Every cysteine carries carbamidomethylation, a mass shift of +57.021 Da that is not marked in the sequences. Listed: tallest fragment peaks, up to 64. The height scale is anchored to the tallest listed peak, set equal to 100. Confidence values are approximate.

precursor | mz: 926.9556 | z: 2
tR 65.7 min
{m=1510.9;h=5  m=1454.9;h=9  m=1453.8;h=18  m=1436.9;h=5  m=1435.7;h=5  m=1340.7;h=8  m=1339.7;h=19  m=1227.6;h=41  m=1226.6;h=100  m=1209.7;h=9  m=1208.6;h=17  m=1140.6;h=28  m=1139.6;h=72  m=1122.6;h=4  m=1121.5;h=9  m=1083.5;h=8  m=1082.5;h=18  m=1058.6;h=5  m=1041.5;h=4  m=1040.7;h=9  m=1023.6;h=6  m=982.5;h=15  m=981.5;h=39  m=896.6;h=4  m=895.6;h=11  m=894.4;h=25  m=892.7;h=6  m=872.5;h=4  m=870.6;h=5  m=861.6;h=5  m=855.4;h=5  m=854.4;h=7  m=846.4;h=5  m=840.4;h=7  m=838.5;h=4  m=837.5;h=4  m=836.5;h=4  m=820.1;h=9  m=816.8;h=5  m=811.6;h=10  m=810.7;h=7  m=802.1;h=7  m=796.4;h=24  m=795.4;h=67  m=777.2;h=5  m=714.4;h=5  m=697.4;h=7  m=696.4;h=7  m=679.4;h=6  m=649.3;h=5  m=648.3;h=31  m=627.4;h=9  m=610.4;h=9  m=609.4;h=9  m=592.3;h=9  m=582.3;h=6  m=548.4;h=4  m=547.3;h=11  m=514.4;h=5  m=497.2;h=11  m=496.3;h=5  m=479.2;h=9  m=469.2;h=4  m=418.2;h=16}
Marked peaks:
418.2 y_4
547.3 y_5 +E
648.3 y_6 +T
795.4 y_7 +F
894.4 y_8 +V
981.5 y_9 +S
1082.5 y_10 +T
1139.6 y_11 +G
1226.6 y_12 +S
1339.7 y_13 +L
1453.8 y_14 +N
820.1 y_17^2+ +GGA
870.6 y_18^2+ +T
514.4 b_6
627.4 b_7 +L
714.4 b_8 +S
872.5 b_10 +GT
1058.6 b_12 +SV
1121.5 y_11-H2O
1208.6 y_12-H2O
496.3 b_6-H2O
497.2 b_6-NH3
609.4 b_7-H2O
610.4 b_7-NH3
696.4 b_8-H2O
854.4 b_10-H2O
1040.7 b_12-H2O
548.4 y_5 iso1
649.3 y_6 iso1
796.4 y_7 iso1
982.5 y_9 iso1
1083.5 y_10 iso1
1140.6 y_11 iso1
1209.7 y_12-H2O iso1
1227.6 y_12 iso1
1340.7 y_13 iso1
1454.9 y_14 iso1
Best match: LTGGANLSGTSVFTEGEGR, confident, 99%
Molecular formula: C77H125N23O30; Precursor error: +0.2 ppm; Matched intensity: 81%; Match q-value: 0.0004; From protein: Protein translocase subunit SecF (secD, Q601R2); Neutral mass: 1851.897 Da; Residues the ladder does not order: G3-A5, G16-R19

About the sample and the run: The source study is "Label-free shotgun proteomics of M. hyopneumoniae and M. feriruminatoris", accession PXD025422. The study's record names Mesomycoplasma hyopneumoniae 232 and Mycoplasma feriruminatoris. The sample: strain: 232; material: cells; medium: Hayflick medium without glucose with 0.5% sodium pyruvate; time: 48 h growth. The digest was prepared with trypsin. Recorded with CID fragmentation (instrument: LTQ Orbitrap Velos). Fragments were measured at unit resolution, so match them within 0.5 m/z.